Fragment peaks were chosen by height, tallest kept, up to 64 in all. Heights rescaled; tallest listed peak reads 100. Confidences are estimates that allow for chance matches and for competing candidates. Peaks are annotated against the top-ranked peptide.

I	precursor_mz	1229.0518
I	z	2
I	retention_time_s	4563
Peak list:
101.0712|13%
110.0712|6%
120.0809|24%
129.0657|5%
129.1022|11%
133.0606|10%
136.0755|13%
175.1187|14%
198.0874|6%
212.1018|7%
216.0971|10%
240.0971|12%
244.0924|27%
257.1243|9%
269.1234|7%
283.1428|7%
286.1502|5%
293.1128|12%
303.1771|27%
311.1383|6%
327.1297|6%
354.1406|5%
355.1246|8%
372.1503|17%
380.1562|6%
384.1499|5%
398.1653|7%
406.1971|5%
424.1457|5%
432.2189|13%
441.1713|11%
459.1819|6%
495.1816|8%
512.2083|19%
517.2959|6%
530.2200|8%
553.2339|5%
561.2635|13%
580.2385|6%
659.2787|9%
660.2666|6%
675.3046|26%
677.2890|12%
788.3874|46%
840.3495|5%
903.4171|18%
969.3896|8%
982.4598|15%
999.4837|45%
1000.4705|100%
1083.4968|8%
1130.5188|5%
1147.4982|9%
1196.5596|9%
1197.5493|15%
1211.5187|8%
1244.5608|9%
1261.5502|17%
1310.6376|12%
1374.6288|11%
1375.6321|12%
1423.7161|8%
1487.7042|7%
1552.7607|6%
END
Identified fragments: Imm-Q = 101.0712 | Imm-F = 120.0809 | Imm-Y = 136.0755 | y1 = 175.1187 | a2 = 216.0971 | b2 = 244.0924 | internal-QQ = 257.1243 | internal-FY-CO = 283.1428 | y2-NH3 = 286.1502 | internal-YE = 293.1128 | y2 = 303.1771 | internal-FY = 311.1383 | b3-H2O = 354.1406 | b3-NH3 = 355.1246 | b3 = 372.1503 | internal-YEI = 406.1971 | y3 = 432.2189 | b4-H2O = 441.1713 | b4 = 459.1819 | b5-H2O = 512.2083 | b5 = 530.2200 | y4 = 561.2635 | b6-H2O = 659.2787 | b6-NH3 = 660.2666 | y5 = 675.3046 | b6 = 677.2890 | y6 = 788.3874 | b7 = 840.3495 | y7 = 903.4171 | b8 = 969.3896 | y8-H2O = 982.4598 | y8 = 1000.4705 | y9 = 1147.4982 | prec-CH4SO++ = 1196.5596 | y10-CH4SO = 1197.5493 | y10 = 1261.5502 | y11-CH4SO = 1310.6376 | y11 = 1374.6288 | y11 isotope = 1375.6321 | y12-CH4SO = 1423.7161 | y12 = 1487.7042 | y13-CH4SO = 1552.7607
Ranking:
1. DQQSAFYEILNM[Oxidation]PN[Deamidated]LNEEQR with an M+1 precursor	0.90
PTMs: oxidation on M12 and deamidation on N14 | Elemental formula: C104H158N28O39S | Theoretical neutral mass: 2455.0962 Da | Share of listed intensity explained: 76% | Cleavages seen: 18 of 19 | Source protein: Immunoglobulin G-binding protein A (spa, P38507) | Organism: Staphylococcus aureus | Precursor neutral mass: 2456.089 Da (M+1 peak) | Stretches of unproven order: D1-Q2

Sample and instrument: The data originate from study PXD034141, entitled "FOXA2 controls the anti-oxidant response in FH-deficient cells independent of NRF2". Species of origin: Mus musculus. Sample details: strain: Fh1fl/fl cell line; material: cells; genotype: wild type (Fh1 floxed); treatment: normal IgG pull-down; time: 48 hours culture; extract: RIME immunoprecipitation, on-bead tryptic digest. Protein digestion was performed with trypsin. Mass spectrometer: Q Exactive HF. Fragmentation method: HCD.